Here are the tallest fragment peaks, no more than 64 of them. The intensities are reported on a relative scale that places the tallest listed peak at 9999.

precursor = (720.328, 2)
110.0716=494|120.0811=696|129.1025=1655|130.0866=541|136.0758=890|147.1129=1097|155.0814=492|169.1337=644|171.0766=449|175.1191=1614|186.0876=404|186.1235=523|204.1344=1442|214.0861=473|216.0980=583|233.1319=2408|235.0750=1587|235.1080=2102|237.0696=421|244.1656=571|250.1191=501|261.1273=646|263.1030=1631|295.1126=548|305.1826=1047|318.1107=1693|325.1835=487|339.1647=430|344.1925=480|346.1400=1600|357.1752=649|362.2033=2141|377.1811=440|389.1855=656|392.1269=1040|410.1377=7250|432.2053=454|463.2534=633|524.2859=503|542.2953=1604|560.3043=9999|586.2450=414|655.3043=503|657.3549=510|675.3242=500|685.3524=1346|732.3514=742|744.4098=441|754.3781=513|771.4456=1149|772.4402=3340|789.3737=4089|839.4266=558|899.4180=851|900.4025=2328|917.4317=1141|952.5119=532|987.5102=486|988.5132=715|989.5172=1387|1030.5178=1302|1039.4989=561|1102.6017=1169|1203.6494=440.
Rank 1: DFM[+15.9949]IQGGDPTGTGK [near certain, 99%]
Matched intensity: 67% | Cleavages seen: 12 of 13 | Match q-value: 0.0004
Peak labels: [(147.11, "y1"), (204.13, "y2"), (305.18, "y3"), (362.20, "y4"), (463.25, "y5"), (560.30, "y6"), (675.32, "y7"), (732.35, "y8"), (789.37, "y9"), (917.43, "y10"), (1030.52, "y11"), (263.10, "b2"), (410.14, "b3"), (129.10, "y1-H2O"), (130.09, "y1-NH3"), (186.12, "y2-H2O"), (344.19, "y4-H2O"), (542.30, "y6-H2O"), (899.42, "y10-H2O"), (900.40, "y10-NH3"), (346.14, "b3-CH4SO"), (392.13, "b3-H2O"), (235.11, "a2"), (186.09, "int(QG)"), (216.10, "int(GTG)"), (233.13, "int(M[+15.9949]I-CO)"), (261.13, "int(M[+15.9949]I)"), (295.11, "int(FM[+15.9949])"), (357.18, "int(PTGT)"), (389.19, "int(M[+15.9949]IQ)"), (120.08, "imm. F")]

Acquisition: The study covers Spodoptera frugiperda and Trichoplusia ni. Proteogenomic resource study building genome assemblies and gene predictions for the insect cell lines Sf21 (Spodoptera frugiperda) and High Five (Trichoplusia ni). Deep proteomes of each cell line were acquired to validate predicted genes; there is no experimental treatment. Conditions of this sample: strain: Sf21; material: cells; extract: tryptic peptides, high pH reversed-phase prefractionated; method: MaxQuant Andromeda peak list, HCD FTMS. The digestion used trypsin. The peak lists were processed by MaxQuant, which moves fragments of known charge to their 1+ m/z.